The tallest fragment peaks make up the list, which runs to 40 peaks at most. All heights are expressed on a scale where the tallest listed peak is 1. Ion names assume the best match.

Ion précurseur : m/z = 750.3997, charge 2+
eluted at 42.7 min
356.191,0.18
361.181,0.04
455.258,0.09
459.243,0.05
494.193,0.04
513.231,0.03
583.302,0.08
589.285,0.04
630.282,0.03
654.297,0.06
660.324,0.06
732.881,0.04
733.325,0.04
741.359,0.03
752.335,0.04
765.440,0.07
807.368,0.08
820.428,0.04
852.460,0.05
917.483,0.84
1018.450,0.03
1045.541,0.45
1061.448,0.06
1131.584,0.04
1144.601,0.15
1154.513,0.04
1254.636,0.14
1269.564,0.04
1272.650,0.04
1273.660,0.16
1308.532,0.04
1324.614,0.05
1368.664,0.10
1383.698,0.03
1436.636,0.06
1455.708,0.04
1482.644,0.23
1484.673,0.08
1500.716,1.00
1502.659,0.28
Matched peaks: 356.191 (b3); 455.258 (b4); 459.243 (y8(2+)); 820.428 (y7); 917.483 (y8); 1045.541 (y9); 1144.601 (y10); 1272.650 (y11); 1383.698 (y12-NH3)
Putative peptide: VQQVQPAM[Dioxidation]QAVIR (confidence 0.40)
Precursor neutral mass: 1498.785 Da

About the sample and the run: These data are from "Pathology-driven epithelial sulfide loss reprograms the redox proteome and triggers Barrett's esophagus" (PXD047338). Organism: Homo sapiens. Sample details: material: esophageal biopsy. enzyme=trypsin. Measurements were performed with timsTOF Pro 2 as the instrument.